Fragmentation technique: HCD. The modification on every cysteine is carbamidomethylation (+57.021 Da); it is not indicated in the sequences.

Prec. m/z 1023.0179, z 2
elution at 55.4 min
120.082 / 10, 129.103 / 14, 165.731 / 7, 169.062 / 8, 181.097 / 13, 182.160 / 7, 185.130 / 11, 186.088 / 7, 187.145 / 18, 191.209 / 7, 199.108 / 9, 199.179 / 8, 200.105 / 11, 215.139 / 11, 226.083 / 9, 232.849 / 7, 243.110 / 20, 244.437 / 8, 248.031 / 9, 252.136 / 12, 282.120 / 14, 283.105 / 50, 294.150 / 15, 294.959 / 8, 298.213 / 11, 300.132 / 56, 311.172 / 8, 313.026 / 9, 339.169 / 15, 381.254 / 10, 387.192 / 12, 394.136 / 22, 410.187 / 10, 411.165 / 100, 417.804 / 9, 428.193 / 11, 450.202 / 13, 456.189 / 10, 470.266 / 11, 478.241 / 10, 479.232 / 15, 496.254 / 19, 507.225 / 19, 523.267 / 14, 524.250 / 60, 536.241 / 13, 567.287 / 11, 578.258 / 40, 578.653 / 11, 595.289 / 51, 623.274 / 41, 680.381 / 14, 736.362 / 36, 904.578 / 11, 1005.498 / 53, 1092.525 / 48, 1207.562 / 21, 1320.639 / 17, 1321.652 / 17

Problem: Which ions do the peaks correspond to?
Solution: [(536.241, "y4"), (623.274, "y5"), (736.362, "y6"), (1005.498, "y9"), (1092.525, "y10"), (1207.562, "y11"), (1320.639, "y12"), (186.088, "b2"), (300.132, "b3"), (428.193, "b4"), (129.103, "y1-H2O"), (387.192, "y3-H2O"), (169.062, "b2-NH3"), (282.120, "b3-H2O"), (283.105, "b3-NH3"), (411.165, "b4-NH3"), (523.267, "b5-H2O"), (524.250, "b5-NH3"), (595.289, "b6-NH3"), (181.097, "int PT-H2O"), (185.130, "int IA"), (199.108, "int PT"), (243.110, "int NQ"), (298.213, "int IAL"), (470.266, "int PTALS"), (1321.652, "y12+i")]

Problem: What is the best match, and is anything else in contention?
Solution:
1. QGNQIALLDSPTALSMEEK (99%)